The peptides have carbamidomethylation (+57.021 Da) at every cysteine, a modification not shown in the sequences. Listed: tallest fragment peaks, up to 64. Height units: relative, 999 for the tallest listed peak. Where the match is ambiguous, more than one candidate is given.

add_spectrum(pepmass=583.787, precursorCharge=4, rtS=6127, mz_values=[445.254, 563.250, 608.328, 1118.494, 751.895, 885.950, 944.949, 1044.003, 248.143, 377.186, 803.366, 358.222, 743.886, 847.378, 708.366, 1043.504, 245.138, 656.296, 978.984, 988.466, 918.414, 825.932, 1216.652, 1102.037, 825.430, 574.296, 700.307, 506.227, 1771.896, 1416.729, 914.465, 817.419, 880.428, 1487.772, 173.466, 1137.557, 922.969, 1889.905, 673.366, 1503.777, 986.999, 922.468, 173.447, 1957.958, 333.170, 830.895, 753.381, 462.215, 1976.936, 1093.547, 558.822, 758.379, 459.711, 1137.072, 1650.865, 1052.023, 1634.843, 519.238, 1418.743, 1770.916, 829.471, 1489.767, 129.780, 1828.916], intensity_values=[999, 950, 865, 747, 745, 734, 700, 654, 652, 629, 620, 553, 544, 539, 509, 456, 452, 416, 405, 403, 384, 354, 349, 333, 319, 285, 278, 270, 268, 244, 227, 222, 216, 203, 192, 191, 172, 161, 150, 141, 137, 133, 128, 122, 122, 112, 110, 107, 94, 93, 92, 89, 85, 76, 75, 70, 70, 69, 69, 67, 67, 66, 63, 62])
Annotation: 245.138 z2+ | 248.143 c2+ | 358.222 z3+ | 377.186 c3+ | 445.254 z4+ | 459.711 c8++ | 506.227 c4+ | 563.250 c5+ | 574.296 z5+ | 608.328 z11++ | 673.366 z6+ | 700.307 c6+ | 708.366 z13++ | 743.886 z14++ | 817.419 z15++ | 829.471 z7+ | 830.895 c15++ | 847.378 c7+ | 880.428 c16++ | 885.950 z16++ | 914.465 z17++ | 918.414 c8+ | 944.949 c17++ | 978.984 z18++ | 988.466 c18++ | 1043.504 z19++ | 1044.003 z19++ isotope | 1102.037 c20++ | 1118.494 c10+ | 1216.652 z11+H+ | 1416.729 z13+H+ | 1487.772 z14+H+ | 1634.843 z15+H+ | 1771.896 z16+H+ | 1828.916 z17+H+ | 1957.958 z18+H+
Proposed sequence: MVEEGHFAAEDIASRVESLNK
Est. probability: 99%
Modified residues: none
Formula: C99H158N28O35S
Calculated monoisotopic mass: 2331.1165 Da
Explained intensity: 75%
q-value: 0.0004
Source protein: Spectrin alpha chain, erythrocytic 1 (Spta1, P08032)
Location: 857-877
Protein's organism: Mus musculus
Measured neutral mass: 2331.119 Da
Stretches of unproven order: M1-V2, A9-E10, D11-S14

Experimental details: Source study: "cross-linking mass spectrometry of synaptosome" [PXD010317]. The sample analysed here came from Mus musculus. Experimental condition: run type: fraction series; strain: C57BL/6; material: cerebellum; extract: synaptosome fraction; treatment: DSSO cross-linking; fraction: SCX fraction 17. Proteolytic enzyme: trypsin. Fragmentation by ETD; spectra measured on LTQ Orbitrap Elite.